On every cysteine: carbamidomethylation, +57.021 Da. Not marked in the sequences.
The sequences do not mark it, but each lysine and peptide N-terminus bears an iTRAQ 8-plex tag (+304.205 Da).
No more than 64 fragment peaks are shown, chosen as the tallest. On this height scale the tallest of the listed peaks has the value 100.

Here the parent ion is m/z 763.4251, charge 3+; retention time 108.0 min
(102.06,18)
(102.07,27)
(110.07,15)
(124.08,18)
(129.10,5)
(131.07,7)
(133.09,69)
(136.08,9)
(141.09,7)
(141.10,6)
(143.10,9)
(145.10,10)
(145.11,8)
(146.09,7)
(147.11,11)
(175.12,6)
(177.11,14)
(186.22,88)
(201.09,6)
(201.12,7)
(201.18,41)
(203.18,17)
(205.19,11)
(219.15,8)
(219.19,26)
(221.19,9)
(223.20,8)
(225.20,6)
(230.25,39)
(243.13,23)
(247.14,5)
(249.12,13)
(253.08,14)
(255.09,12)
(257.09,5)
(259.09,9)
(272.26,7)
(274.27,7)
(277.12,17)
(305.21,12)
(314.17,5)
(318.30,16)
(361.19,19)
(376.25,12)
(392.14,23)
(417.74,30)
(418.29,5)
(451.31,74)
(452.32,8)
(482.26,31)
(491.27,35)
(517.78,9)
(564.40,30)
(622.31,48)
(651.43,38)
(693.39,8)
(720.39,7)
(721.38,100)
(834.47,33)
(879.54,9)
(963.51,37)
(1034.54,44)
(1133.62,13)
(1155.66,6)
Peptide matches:
  ADMVIEAVFEDLSLK | 0.99
Calculated mass: 2287.2595 Da; Intensity explained: 42%; Bonds covered: 12 of 14; Source protein: Trifunctional enzyme subunit alpha, mitochondrial (HADHA, P40939); Neutral mass: 2287.253 Da; Order not shown by the fragments: F9-E10, D11-L12
Ion assignments: 721.38 (b4+) | 451.31 (y1+) | 622.31 (b3+) | 1034.54 (b7+) | 651.43 (y3+) | 963.51 (b6+) | 491.27 (b2+) | 834.47 (b5+) | 564.40 (y2+) | 392.14 (internal-FED) | 102.06 (imm(E)) | 1133.62 (b8+) | 305.21 (intact tag) | 376.25 (b1+) | 879.54 (y5+) | 693.39 (a4+) | 314.17 (internal-IEA)

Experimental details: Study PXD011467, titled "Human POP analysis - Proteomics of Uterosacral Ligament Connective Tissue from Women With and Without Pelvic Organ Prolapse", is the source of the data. The sample under study is from Homo sapiens. The sample: material: uterosacral ligament connective tissue. Proteolytic enzyme: trypsin. Data were collected on Q Exactive.